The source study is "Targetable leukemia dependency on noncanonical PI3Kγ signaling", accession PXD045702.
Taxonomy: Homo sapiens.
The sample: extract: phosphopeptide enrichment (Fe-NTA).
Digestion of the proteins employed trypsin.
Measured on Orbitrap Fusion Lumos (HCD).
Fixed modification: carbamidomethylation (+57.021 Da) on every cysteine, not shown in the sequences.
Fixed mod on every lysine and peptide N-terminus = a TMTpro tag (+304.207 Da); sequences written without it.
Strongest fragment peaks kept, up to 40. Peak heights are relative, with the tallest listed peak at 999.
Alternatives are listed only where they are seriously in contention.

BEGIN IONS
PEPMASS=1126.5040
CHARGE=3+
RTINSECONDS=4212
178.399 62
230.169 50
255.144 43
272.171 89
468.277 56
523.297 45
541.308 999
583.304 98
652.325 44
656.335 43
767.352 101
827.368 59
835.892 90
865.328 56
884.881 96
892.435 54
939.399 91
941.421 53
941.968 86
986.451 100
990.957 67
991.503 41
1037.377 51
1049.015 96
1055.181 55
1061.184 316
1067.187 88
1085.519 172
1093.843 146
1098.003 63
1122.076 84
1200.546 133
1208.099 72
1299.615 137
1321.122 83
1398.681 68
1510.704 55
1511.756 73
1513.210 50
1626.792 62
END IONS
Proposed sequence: YDS(ph)DGDKS(ph)DDLVVDVSNEDPATPR
Probability correct: 0.99
Mass error: +0.6 ppm
Explained intensity: 73%
Bond coverage: 14 of 23
Source protein: Transducin-like enhancer protein 3 (TLE3, Q04726)
Taxon: Homo sapiens
Matched peaks: y2 = 272.171, y5 = 541.308, y6 = 656.335, y9 = 986.451, y10 = 1085.519, y11 = 1200.546, y12 = 1299.615, y13 = 1398.681, y14 = 1511.756, y15 = 1626.792, b1 = 468.277, b2 = 583.304, b4 = 865.328, b6 = 1037.377, y2-NH3 = 255.144, y5-H2O = 523.297, y18-H3PO4++ = 1122.076, y20-H3PO4++ = 1208.099, b3-H3PO4 = 652.325, b4-H3PO4 = 767.352, b6-H3PO4 = 939.399, b9-H3PO4++ = 827.368, b10-H3PO4++ = 884.881, b11-H3PO4++ = 941.421, b12-H3PO4++ = 990.957, b14-H3PO4++ = 1098.003, parent-H3PO4+++ = 1093.843